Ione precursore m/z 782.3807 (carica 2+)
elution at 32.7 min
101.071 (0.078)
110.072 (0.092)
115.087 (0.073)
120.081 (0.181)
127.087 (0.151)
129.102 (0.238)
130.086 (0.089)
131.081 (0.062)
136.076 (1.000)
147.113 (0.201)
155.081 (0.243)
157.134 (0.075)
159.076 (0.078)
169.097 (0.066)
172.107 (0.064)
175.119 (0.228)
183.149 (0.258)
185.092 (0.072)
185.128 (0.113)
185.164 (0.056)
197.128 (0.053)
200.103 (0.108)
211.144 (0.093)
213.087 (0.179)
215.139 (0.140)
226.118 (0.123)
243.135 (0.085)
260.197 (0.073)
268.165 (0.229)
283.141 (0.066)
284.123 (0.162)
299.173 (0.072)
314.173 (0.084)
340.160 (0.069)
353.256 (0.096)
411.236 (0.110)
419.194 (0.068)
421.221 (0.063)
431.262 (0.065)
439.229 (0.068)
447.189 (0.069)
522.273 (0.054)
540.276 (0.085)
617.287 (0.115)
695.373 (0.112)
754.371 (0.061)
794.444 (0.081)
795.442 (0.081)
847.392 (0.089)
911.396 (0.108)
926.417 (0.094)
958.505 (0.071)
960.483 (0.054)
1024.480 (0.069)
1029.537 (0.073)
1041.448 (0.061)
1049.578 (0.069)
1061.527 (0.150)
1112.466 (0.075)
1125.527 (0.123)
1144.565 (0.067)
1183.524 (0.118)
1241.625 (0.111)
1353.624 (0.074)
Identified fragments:
ion	m/z
y1	175.119
y3	419.194
y5	617.287
y7	911.396
y8	1024.480
y9	1125.527
b2	155.081
b3	226.118
b4	283.141
b5	340.160
b6	439.229
b7	540.276
y7-CH4SO	847.392
y7-H2O(2+)	447.189
y8-CH4SO	960.483
y9-CH4SO	1061.527
b6-H2O	421.221
b7-H2O	522.273
a2	127.087
a6	411.236
imm. F	120.081
Likeliest peptide: GPAGGVTIFM(ox)PTEDR - very strong
Modifications: oxidation on M10; Molecular formula: C67H106N18O23S; Intensity explained: 31%; Backbone bonds with an ion: 10 of 14; Observed mass: 1562.747 Da

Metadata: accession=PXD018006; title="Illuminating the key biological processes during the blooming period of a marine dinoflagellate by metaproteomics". The sample material stems from Prorocentrum donghaiense. Sample conditions: material: cells (field phytoplankton); setting: coastal sea, dinoflagellate bloom area; extract: tryptic peptides, high-pH reversed-phase fraction. The digest was prepared with trypsin. Instrument used: Q Exactive HF. Fragmentation used: HCD.